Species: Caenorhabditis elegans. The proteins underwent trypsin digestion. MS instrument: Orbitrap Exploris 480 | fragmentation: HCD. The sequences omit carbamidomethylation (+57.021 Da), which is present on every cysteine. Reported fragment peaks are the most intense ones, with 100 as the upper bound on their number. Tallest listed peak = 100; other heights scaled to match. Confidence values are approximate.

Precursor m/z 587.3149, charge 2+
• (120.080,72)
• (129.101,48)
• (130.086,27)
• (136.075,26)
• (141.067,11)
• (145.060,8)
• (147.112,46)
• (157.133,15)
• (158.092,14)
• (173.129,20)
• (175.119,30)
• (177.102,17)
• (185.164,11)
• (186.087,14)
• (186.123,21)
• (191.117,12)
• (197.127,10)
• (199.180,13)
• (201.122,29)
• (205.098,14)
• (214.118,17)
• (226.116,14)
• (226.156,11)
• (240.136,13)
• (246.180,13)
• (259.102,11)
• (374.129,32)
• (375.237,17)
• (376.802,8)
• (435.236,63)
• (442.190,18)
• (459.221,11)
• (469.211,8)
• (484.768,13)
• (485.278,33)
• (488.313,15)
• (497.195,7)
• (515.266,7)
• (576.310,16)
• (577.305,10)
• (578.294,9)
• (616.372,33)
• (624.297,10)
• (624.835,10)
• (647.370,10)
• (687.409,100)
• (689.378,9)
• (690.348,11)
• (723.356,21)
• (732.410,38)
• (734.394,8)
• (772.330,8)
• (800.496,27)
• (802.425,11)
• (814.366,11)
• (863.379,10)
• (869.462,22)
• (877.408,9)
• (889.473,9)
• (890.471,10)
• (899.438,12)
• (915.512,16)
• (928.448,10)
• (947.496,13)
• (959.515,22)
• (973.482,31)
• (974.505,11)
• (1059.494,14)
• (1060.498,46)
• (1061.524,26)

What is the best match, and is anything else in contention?
SGNDIAQITVR (confidence 0.99)

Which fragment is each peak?
145.060 b2; 158.092 y1-NH3; 175.119 y1; 259.102 b3; 374.129 b4; 375.237 y3; 488.313 y4; 616.372 y5; 687.409 y6; 800.496 y7; 915.512 y8